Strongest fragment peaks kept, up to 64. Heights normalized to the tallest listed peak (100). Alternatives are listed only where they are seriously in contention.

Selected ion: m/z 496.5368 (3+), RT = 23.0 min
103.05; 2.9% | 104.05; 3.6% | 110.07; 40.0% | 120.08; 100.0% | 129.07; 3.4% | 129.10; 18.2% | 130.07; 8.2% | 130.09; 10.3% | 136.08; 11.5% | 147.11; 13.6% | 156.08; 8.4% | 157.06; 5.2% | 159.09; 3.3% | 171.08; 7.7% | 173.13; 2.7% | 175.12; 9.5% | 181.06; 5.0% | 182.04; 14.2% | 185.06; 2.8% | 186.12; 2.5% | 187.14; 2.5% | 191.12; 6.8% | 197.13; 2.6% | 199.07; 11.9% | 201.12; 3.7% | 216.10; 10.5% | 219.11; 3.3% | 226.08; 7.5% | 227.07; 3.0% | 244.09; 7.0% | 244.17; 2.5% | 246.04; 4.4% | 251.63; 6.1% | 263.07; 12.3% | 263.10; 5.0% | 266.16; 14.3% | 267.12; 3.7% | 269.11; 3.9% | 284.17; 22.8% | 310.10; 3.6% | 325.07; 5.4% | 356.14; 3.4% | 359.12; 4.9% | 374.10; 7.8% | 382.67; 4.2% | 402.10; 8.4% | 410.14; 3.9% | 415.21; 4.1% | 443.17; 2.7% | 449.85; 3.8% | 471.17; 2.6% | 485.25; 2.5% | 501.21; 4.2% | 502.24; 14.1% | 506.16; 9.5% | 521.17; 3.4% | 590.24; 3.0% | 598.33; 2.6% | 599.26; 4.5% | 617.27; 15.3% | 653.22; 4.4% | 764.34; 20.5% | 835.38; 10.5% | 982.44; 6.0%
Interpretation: NEDM[+15.9949]FAFDSMHK
Reliability: confident, 99%
Modified residues: oxidation on M4; Calculated mass: 1486.5857 Da; Intensity explained: 70%; Cleavages seen: 10 of 11; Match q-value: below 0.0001; Protein: Outer membrane protein (VSAL_I1132, B6EJ86); Residues: 29-40
Peak assignments: 104.05 imm(M); 110.07 imm(H); 120.08 imm(F); 129.10 y1-H2O; 130.09 y1-NH3; 147.11 y1; 191.12 int(FA-CO); 216.10 a2; 219.11 int(FA); 226.08 b2-H2O; 227.07 b2-NH3; 244.09 b2; 251.63 y4^2+; 263.07 int(DM[+15.9949]); 263.10 int(FD); 266.16 y2-H2O; 269.11 int(MH); 284.17 y2; 356.14 int(SMH); 359.12 b3; 382.67 y6^2+; 410.14 int(DM[+15.9949]F); 415.21 y3; 471.17 int(DSMH); 502.24 y4; 506.16 b4; 599.26 y5-H2O; 617.27 y5; 653.22 b5; 764.34 y6; 835.38 y7; 982.44 y8

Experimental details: The sample comes from Aliivibrio salmonicida LFI1238. Experimental condition: strain: LFI1238; medium: minimal medium with 1% beta-chitin as sole carbon source; time: mid-exponential phase. The enzyme used for digestion was trypsin. Which instrument and fragmentation? Q Exactive and HCD.